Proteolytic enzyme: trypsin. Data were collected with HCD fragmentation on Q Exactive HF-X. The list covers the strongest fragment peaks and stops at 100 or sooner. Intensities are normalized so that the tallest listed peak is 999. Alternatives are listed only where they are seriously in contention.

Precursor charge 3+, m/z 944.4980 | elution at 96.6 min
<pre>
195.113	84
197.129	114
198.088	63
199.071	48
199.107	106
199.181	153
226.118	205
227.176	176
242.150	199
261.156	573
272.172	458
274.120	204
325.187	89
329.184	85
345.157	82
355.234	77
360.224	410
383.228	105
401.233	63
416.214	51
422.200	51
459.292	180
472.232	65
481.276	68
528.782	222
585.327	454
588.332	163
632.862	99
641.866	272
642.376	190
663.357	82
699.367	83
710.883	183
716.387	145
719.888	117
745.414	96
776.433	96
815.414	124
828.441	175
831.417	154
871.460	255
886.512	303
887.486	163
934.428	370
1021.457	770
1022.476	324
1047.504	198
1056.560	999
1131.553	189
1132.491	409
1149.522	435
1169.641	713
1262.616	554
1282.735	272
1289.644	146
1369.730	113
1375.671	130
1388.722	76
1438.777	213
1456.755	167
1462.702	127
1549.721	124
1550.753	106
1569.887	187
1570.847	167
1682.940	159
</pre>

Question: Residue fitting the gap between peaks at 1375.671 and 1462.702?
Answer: Delta = 87.031; match: serine (S) (residue mass 87.032).

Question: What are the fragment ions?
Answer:
- y2 +NK, 261.156
- y3 +V, 360.224
- y4 +V, 459.292
- y5 +E, 588.332
- y6 +Q, 716.387
- y7 +D, 831.417
- y7++, 416.214
- y8 +C, 934.428
- y9 +S, 1021.457
- y10 +Q, 1149.522
- y11 +L, 1262.616
- y12 +L, 1375.671
- y13 +S, 1462.702
- b2 +SW, 274.120
- b3 +A, 345.157
- b7, 815.414
- b9++ +GA, 472.232
- b10 +I, 1056.560
- b10++, 528.782
- b11 +I, 1169.641
- b11++, 585.327
- b12 +L, 1282.735
- b12++, 641.866
- b15 +SSL, 1569.887
- b16 +L, 1682.940
- y6-NH3, 699.367
- y10-NH3, 1132.491
- b12-H2O++, 632.862
- b14-H2O, 1438.777
- b14-H2O++, 719.888
- b15-H2O++, 776.433
- internal II-CO, 199.181
- internal II, 227.176
- internal LQ, 242.150
- internal LQS, 329.184
- internal LLQ, 355.234

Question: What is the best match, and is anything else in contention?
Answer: SWASINRGAIILSSLLQSCDQEVVNK
Assignment confidence: very strong

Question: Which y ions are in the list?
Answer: y2, y3, y4, y5, y6, y7, y8, y9, y10, y11, y12 and y13.